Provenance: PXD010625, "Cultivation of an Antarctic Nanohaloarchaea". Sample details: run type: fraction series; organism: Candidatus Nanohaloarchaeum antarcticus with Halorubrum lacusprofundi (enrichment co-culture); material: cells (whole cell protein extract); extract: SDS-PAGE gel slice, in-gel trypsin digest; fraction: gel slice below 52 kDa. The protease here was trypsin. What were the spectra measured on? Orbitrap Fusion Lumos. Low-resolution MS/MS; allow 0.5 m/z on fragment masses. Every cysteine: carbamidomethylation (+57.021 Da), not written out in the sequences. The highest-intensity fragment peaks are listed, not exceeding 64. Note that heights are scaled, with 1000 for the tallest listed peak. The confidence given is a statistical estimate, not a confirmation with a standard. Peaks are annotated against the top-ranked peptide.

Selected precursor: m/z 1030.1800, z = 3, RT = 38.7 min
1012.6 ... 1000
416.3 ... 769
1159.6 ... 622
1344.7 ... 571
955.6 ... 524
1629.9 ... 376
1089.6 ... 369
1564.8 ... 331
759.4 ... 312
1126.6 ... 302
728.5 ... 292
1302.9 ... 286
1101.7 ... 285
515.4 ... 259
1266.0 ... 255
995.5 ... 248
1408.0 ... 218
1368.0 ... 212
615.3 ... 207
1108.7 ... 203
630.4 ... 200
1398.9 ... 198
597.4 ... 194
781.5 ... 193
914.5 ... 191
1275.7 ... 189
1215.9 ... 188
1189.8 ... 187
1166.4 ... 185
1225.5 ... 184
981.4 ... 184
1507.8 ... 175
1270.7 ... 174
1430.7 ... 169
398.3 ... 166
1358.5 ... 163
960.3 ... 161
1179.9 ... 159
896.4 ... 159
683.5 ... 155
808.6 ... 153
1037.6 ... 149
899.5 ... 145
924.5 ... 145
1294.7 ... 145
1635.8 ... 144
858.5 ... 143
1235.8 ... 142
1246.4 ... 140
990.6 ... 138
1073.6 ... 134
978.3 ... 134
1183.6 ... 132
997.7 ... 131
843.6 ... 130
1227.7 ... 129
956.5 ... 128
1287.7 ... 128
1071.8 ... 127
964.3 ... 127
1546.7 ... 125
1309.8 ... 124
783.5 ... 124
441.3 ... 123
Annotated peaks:
y4	416.3
y5 +V	515.4
y6 +D	630.4
y7 +E	759.4
y8 +V	858.5
y9 +P	955.6
y10 +G	1012.6
y11 +F	1159.6
y12 +Q	1287.7
y13 +G	1344.7
y14 +Y	1507.8
y15 +G	1564.8
y16 +A	1635.8
y26²⁺	1309.8
b7	728.5
b11	1126.6
b12 +V	1225.5
y4-H2O	398.3
y10-NH3	995.5
y12-NH3	1270.7
Suggested sequence: ILDEEGAIDAVVNNAGYGQFGPVEDVPTAK
Conf.: high, 99%
Modified residues: none; Formula: C136H210N34O48; Calculated mass: 3087.5037 Da; Precursor mass error: +4.7 ppm; Matched intensity: 46%; Bonds covered: 17 of 29; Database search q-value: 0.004; Neutral mass: 3087.518 Da